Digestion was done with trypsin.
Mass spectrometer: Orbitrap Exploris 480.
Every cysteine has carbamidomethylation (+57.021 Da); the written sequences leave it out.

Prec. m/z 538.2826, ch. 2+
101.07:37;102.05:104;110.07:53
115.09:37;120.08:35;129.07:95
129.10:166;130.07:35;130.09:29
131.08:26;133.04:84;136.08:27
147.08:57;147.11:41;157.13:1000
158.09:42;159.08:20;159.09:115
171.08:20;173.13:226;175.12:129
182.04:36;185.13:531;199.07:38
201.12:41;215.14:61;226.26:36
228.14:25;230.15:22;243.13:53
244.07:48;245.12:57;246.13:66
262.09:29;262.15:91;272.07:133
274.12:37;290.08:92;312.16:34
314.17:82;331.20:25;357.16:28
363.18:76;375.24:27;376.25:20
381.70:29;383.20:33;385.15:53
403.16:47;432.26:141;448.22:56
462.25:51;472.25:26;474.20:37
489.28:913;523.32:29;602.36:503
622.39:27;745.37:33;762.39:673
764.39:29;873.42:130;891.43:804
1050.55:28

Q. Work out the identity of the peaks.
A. {"y1": 175.12, "y2": 262.15, "y3": 375.24, "y4": 432.26, "y5": 489.28, "y6": 602.36, "y7": 762.39, "y7^2+": 381.70, "y8": 891.43, "b2": 185.13, "b3": 314.17, "b4": 474.20, "y1-NH3": 158.09, "y2-NH3": 245.12, "y5-NH3": 472.25, "y7-NH3": 745.37, "y8-H2O": 873.42, "a2": 157.13, "int(IS-CO)": 173.13, "int(IS)": 201.12, "int(LE-CO)": 215.14, "int(LGG)": 228.14, "int(LE)": 243.13, "int(CL-CO)": 246.13, "int(EC-CO)": 262.09, "int(EC-H2O)": 272.07, "int(CL)": 274.12, "int(EC)": 290.08, "int(LEC-H2O)": 385.15, "int(LEC)": 403.16, "imm E": 102.05, "imm C(cam)": 133.04}

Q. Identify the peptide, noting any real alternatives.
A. ALECLGGISR, probability 99%

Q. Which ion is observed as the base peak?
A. m/z 157.13 is labelled a2, which refers to the first 2 residues (AL), charge 1+, minus CO.

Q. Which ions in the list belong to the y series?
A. y1, y2, y3, y4, y5, y6, y7 and y8.